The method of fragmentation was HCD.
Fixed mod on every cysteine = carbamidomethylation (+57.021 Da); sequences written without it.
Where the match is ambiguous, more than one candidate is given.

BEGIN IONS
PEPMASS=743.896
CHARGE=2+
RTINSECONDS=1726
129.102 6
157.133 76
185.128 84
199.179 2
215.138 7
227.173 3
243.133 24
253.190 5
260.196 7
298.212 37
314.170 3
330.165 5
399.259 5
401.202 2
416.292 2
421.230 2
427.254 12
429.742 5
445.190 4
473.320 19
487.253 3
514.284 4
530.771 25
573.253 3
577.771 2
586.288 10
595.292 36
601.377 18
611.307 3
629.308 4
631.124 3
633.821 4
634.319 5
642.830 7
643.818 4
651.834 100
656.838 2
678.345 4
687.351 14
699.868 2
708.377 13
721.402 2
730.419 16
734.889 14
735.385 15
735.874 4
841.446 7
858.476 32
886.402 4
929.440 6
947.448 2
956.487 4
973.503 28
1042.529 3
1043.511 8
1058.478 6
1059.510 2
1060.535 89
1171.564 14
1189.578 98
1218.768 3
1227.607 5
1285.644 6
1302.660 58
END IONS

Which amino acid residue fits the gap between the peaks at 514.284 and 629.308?
They sit 115.024 apart, and that matches aspartate (D) (residue mass 115.027).

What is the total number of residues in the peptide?
Length: 13 residues.

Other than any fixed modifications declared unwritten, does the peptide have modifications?
Modifications to report: none.

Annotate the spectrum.
260.196 is y2, 416.292 is y3, 473.320 is y4, 601.377 is y5, 730.419 is y6, 858.476 is y7, 429.742 is y7^2+, 973.503 is y8, 487.253 is y8^2+, 1060.535 is y9, 530.771 is y9^2+, 1189.578 is y10, 595.292 is y10^2+, 1302.660 is y11, 651.834 is y11^2+, 708.377 is y12^2+, 185.128 is b2, 298.212 is b3, 427.254 is b4, 514.284 is b5, 629.308 is b6, 678.345 is b12^2+, 841.446 is y7-NH3, 421.230 is y7-NH3^2+, 1042.529 is y9-H2O, 1043.511 is y9-NH3, 1171.564 is y10-H2O, 586.288 is y10-H2O^2+, 1285.644 is y11-NH3, 642.830 is y11-H2O^2+, 699.868 is y12-NH3^2+, 611.307 is b6-H2O, 157.133 is a2, 399.259 is a4, 734.889 is prec-H2O^2+, 735.385 is prec-NH3^2+, 199.179 is int(II-CO), 215.138 is int(IE-CO), 227.173 is int(II), 243.133 is int(IE), 330.165 is int(IES), 445.190 is int(IESD)

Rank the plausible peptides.
AIIESDQEQGRKL
Probability: 0.99